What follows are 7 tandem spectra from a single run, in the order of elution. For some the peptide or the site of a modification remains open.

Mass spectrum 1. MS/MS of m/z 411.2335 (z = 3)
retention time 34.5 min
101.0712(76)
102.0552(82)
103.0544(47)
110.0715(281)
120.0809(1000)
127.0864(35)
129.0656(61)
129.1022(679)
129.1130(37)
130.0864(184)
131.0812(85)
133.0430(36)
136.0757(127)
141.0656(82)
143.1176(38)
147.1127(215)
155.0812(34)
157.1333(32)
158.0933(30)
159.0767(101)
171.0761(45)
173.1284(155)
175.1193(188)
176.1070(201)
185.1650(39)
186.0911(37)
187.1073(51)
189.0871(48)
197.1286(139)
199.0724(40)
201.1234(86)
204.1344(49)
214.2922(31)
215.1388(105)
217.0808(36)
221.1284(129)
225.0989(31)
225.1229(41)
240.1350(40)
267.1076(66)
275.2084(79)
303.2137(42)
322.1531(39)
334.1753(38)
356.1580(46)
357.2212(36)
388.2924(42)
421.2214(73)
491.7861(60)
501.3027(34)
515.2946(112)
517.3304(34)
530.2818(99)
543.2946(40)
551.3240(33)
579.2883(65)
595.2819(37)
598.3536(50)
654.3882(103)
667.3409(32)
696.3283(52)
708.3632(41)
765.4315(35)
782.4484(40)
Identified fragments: 147.11: y1 +K, 275.21: y2 +K, 388.29: y3 +I, 517.33: y4 +E, 654.39: y5 +H, 782.45: y6 +Q, 491.79: y8²⁺ +SL, 129.10: y1-H2O, 130.09: y1-NH3, 765.43: y6-NH3, 221.13: a2, 101.07: Imm-Q, 102.06: Imm-E, 110.07: Imm-H, 120.08: Imm-F
Rank 1: FTSLQHEIKK at M+1
ID confidence: almost certain
Elemental formula: C56H91N15O16
Matched intensity: 50%
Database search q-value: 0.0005
Order not fixed by the main ion series: F1-T2, S3-L4

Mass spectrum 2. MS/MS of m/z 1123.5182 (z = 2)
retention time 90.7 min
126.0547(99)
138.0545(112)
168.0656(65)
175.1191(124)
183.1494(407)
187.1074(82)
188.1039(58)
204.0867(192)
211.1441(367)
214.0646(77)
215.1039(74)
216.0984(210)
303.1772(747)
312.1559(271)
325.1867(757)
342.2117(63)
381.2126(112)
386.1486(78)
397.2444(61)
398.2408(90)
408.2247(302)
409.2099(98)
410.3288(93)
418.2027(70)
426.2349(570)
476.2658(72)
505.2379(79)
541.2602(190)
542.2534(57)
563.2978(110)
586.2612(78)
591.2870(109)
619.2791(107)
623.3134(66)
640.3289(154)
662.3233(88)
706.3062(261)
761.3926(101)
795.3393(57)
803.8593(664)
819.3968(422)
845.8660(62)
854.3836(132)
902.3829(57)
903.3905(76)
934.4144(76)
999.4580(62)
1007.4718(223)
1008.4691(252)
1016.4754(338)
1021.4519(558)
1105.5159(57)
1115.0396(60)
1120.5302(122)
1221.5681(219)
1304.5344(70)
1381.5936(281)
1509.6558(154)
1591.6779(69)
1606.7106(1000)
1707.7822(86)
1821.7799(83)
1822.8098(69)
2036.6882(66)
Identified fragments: 175.12: y1 +R, 303.18: y2 +Q, 418.20: y3 +D, 505.24: y4 +S, 619.28: y5 +N, 706.31: y6 +S, 819.40: y7 +L, 934.41: y8 +D, 1016.48: y19²⁺, 215.10: b2 +N(+0.98)V, 312.16: b3 +P, 1007.47: y19-H2O²⁺, 187.11: a2, 386.15: int. PGAC(+57.02)
Rank 1: N(+0.98)VPVNTPGAC(+57.02)TVTDLSNSDQR
ID confidence: highly likely
Elemental formula: C90H148N28O37S
Matched intensity: 25%
Order not fixed by the main ion series: N1-V2, V4-T13

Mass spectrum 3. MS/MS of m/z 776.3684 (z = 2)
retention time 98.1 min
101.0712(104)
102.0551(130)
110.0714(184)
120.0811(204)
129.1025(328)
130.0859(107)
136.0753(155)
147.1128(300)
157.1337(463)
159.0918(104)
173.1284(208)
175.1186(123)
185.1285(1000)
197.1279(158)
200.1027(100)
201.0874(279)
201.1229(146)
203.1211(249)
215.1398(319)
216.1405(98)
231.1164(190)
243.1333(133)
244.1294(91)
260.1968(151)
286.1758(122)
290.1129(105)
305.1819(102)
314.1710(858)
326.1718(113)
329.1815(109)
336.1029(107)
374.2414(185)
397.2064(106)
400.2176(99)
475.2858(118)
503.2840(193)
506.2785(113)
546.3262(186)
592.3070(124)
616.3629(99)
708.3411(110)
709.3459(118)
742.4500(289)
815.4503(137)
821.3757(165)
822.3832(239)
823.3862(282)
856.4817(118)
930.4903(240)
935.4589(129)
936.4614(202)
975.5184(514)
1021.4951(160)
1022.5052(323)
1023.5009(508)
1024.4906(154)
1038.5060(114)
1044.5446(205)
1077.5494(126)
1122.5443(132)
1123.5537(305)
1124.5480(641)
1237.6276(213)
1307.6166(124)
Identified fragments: 147.11: y1 +K, 260.20: y2 +I, 503.28: y4 +NE, 616.36: y5 +I, 815.45: y7 +AQ, 930.49: y8 +D, 1077.55: y9 +F, 1307.62: y11 +DD, 244.13: b3 +SGV, 129.10: y1-H2O, 130.09: y1-NH3, 101.07: Imm-Q, 102.06: Imm-E, 120.08: Imm-F
Rank 1: SGVDDFDAQINEIK at M+1
ID confidence: highly likely
Elemental formula: C66H103N17O26
Matched intensity: 17%
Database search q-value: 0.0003
Order not fixed by the main ion series: S1-V3, A8-Q9, N11-E12

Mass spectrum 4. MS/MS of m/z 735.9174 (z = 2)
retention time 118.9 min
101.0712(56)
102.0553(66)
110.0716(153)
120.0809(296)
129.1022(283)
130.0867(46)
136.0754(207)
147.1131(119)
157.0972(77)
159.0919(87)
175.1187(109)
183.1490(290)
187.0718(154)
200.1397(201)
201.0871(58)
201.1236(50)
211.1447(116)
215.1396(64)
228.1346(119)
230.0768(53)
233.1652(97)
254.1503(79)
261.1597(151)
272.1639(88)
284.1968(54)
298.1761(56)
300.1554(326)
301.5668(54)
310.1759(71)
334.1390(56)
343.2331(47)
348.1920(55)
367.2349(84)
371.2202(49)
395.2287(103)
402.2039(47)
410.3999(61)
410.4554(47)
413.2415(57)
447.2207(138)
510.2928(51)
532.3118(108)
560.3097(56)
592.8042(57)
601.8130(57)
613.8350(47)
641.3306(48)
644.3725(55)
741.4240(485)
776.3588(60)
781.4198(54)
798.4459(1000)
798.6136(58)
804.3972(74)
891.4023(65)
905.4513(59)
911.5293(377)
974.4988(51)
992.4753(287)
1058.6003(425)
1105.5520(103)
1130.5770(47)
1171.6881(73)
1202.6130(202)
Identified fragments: 644.37: y6, 741.42: y7 +P, 371.22: y7²⁺, 798.45: y8 +G, 911.53: y9 +I, 1058.60: y10 +F, 1171.69: y11 +I, 187.07: b2 +EG, 300.16: b3 +I, 413.24: b4 +I, 560.31: b5 +F, 781.42: y8-NH3, 395.23: b4-H2O, 102.06: a1, 272.16: a3, 532.31: a5, 233.17: int. IF-CO, 261.16: int. IF, 284.20: int. GII, 120.08: Imm-F
Rank 1: EGIIFIGPPSSAIR(+14.02)
ID confidence: less likely

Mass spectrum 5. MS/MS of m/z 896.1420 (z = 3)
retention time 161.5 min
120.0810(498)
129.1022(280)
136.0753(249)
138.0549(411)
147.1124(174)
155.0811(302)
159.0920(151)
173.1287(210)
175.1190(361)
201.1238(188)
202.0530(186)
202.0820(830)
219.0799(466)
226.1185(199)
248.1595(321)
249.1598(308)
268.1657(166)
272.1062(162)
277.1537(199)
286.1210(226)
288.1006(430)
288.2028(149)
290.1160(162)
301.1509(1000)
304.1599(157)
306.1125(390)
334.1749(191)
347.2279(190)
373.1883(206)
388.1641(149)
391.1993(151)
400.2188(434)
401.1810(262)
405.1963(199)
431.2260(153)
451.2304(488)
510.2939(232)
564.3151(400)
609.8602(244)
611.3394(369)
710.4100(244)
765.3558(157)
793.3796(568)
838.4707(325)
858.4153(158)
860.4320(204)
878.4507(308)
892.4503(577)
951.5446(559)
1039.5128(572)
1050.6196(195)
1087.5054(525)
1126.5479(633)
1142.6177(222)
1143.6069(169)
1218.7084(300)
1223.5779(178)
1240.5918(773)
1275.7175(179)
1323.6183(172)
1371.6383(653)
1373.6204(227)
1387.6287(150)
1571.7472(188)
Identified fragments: 147.11: y1 +K, 248.16: y2 +T, 347.23: y3 +V, 510.29: y4 +Y, 611.34: y5 +T, 710.41: y6 +V, 838.47: y7 +Q, 951.54: y8 +L, 1050.62: y9 +V, 1218.71: y11 +PA, 609.86: y11²⁺, 1275.72: y12 +G, 277.15: b2 +LY, 765.36: b7, 878.45: b8 +I, 129.10: y1-H2O, 431.23: b4-H2O, 860.43: b8-H2O, 249.16: a2, 226.12: int. GPA, 268.17: int. PAV, 286.12: int. PMG, 388.16: int. AMGQ, 120.08: Imm-F, 136.08: Imm-Y
Rank 1: LYTAMGQIPMGFTGPAVLQVTYVTK
ID confidence: almost certain
Elemental formula: C124H196N28O34S2
Matched intensity: 32%
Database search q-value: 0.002
Order not fixed by the main ion series: L1-Y2, T3-Q7, P9-T13, P15-A16

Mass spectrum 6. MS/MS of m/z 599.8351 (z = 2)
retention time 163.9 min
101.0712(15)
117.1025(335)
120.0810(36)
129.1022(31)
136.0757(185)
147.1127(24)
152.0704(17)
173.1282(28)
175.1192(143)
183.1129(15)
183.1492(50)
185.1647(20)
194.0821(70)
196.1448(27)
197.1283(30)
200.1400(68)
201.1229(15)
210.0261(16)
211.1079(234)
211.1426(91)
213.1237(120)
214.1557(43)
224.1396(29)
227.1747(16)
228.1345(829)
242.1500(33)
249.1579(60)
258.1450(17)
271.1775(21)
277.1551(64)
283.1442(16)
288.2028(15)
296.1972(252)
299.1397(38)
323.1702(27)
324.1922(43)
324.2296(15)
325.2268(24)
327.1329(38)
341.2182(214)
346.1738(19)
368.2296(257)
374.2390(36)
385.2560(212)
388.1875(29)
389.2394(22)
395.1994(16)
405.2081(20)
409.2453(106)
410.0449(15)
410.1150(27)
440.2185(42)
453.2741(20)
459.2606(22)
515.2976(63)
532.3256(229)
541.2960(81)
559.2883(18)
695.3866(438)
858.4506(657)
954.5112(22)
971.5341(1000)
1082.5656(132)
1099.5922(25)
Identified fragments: 175.12: y1 +R, 288.20: y2 +I, 385.26: y3 +P, 532.33: y4 +F, 695.39: y5 +Y, 858.45: y6 +Y, 971.53: y7 +L, 1099.59: y8 +Q, 228.13: b2 +VQ, 341.22: b3 +L, 271.18: y2-NH3, 368.23: y3-NH3, 515.30: y4-NH3, 954.51: y7-NH3, 1082.57: y8-NH3, 211.11: b2-NH3, 324.19: b3-NH3, 200.14: a2, 183.15: int. PI-CO, 211.14: int. PI, 214.16: int. QL-CO, 242.15: int. QL, 249.16: int. LY-CO, 277.16: int. LY, 299.14: int. YY-CO, 327.13: int. YY, 440.22: int. LYY, 101.07: Imm-Q, 120.08: Imm-F, 136.08: Imm-Y
Rank 1: VQLYYFPIR
ID confidence: almost certain
Elemental formula: C60H87N13O13
Matched intensity: 77%
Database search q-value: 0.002
Order not fixed by the main ion series: none

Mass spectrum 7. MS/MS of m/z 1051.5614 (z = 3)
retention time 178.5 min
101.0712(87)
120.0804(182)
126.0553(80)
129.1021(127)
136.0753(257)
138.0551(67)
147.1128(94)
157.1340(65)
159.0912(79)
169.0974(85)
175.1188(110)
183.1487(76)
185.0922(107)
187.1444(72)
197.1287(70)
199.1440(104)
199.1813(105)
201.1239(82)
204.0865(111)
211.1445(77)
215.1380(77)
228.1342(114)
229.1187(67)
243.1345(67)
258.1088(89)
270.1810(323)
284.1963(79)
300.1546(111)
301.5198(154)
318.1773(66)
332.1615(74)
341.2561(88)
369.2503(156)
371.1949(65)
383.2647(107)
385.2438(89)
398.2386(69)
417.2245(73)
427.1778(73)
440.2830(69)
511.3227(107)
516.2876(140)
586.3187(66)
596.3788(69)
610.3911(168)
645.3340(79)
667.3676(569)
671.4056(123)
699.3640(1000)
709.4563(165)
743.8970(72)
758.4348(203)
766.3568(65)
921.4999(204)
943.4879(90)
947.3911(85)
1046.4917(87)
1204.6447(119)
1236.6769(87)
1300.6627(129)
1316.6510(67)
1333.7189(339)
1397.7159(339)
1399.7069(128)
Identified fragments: 175.12: y1 +R, 417.22: y3 +QN, 516.29: y4 +V, 645.33: y5 +E, 943.49: y8 +NAL, 1300.66: y11 +PM(+15.99)L, 1397.72: y12 +P, 699.36: y12²⁺, 199.14: b2 +VV, 270.18: b3 +A, 369.25: b4 +V, 610.39: b7 +IGA, 709.46: b8 +V, 371.19: y6-NH3²⁺, 1333.72: y12-CH4SO, 667.37: y12-CH4SO²⁺, 341.26: a4, 228.13: int. GAV, 284.20: int. AVI, 383.26: int. VAVI, 101.07: Imm-Q, 120.08: Imm-F
Rank 1: VVAVIGAVVDVQFDDNLPPM(+15.99)LNALEVQNR at M+1
ID confidence: more likely than not
Other candidates: VVAVIGAVVDVQFDDNLPP(+15.99)MLNALEVQNR at M+1 [less likely]

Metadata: The material is from Dreissena rostriformis bugensis. The sample: material: digestive gland. The protease here was trypsin. The instrument in this experiment was Q Exactive HF-X.